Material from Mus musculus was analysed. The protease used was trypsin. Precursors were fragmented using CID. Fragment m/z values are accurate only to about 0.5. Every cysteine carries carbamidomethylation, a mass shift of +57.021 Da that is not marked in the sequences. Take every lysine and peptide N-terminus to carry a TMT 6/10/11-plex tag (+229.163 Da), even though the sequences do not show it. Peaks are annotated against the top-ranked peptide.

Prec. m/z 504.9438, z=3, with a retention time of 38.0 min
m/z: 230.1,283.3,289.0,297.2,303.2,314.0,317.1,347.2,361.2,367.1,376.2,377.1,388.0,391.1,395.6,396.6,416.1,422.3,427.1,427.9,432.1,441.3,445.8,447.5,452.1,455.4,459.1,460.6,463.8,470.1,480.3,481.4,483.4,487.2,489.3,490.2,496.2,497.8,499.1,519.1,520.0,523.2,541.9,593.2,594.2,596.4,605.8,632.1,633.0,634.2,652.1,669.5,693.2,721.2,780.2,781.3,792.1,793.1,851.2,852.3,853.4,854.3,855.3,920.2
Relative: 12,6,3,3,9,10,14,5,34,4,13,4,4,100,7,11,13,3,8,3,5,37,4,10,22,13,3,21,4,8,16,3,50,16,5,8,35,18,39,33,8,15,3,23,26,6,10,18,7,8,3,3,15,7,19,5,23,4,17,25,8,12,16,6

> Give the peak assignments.
303.2 is y2 +QR | 432.1 is y3 +E | 519.1 is y4 +S | 632.1 is y5 +L | 317.1 is y5^2 | 792.1 is y6 +C | 396.6 is y6^2 | 920.2 is y7 +Q | 460.6 is y7^2 | 367.1 is b1 +H | 480.3 is b2 +L | 593.2 is b3 +L | 297.2 is b3^2 | 721.2 is b4 +Q | 361.2 is b4^2 | 441.3 is b5^2 +C | 497.8 is b6^2 +L | 605.8 is b8^2 +SE | 499.1 is prec-H2O^3 | 481.4 is b2 iso1 | 520.0 is y4 iso1 | 633.0 is y5 iso1 | 793.1 is y6 iso1

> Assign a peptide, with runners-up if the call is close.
{"HLLQCLSEQR": "99%"}

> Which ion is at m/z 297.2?
The peak at m/z 297.2 is the ion b3^2, which here means the first 3 residues (HLL), charge 2+.